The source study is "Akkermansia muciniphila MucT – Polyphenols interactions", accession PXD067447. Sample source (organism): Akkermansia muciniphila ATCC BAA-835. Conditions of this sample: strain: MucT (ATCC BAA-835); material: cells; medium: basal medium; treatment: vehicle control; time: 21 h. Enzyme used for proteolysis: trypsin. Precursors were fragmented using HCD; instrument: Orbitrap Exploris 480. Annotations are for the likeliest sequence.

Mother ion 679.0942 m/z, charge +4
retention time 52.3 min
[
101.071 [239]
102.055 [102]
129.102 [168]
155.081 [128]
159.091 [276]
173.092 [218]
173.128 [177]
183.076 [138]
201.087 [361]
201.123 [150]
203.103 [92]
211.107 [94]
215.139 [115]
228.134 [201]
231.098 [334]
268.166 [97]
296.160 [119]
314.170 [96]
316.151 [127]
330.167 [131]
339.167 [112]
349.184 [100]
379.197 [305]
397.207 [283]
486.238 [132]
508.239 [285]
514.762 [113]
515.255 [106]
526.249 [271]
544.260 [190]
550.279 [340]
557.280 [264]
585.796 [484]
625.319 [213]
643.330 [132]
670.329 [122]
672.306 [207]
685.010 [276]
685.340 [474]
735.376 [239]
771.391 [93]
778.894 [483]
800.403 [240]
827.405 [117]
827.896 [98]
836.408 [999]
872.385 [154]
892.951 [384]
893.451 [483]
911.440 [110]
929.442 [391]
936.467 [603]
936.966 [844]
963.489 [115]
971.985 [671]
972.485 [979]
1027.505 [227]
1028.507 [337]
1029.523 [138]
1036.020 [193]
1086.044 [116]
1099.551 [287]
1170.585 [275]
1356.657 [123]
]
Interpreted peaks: Q immonium = 101.07, a1 = 102.06, W immonium = 159.09, a2 = 173.09, internal-SL-CO = 173.13, b2-H2O = 183.08, b2 = 201.09, internal-SL = 201.12, internal-TE-CO = 203.10, internal-LT = 215.14, internal-VQ = 228.13, internal-TE = 231.10, b3-H2O = 296.16, b3 = 314.17, internal-SLD = 316.15, internal-TEV = 330.17, y3 = 349.18, b4-H2O = 397.21, y4 = 486.24, y9²⁺ = 514.76, b5-H2O = 526.25, b5 = 544.26, y10²⁺ = 550.28, y5 = 557.28, y11²⁺ = 585.80, b6-H2O = 625.32, b6 = 643.33, y12-NH3²⁺ = 670.33, y6 = 672.31, y13²⁺ = 735.38, b7 = 771.39, y14²⁺ = 778.89, y7 = 800.40, y15-H2O²⁺ = 827.41, y15-NH3²⁺ = 827.90, y15²⁺ = 836.41, y16²⁺ = 892.95, y16²⁺ iso1 = 893.45, b9-H2O = 911.44, y17²⁺ = 936.47, y17²⁺ iso1 = 936.97, y18²⁺ = 971.99, y18²⁺ iso1 = 972.49, y19-NH3²⁺ = 1027.51, y9 = 1028.51, y19²⁺ = 1036.02, y10 = 1099.55, y11 = 1170.59, y12 = 1356.66
Interpretation: EALTEVQASLDSLWAAVEKDAHSRS - confident
Formula: C116H185N33O42 | Mass error: +4.5 ppm | Cleavages seen: 19 of 24 | Source protein: Phosphoglucomutase/phosphomannomutase alpha/beta/alpha domain I (Amuc_0155, B2ULV5) | Location: 627-651 | Neutral mass: 2712.348 Da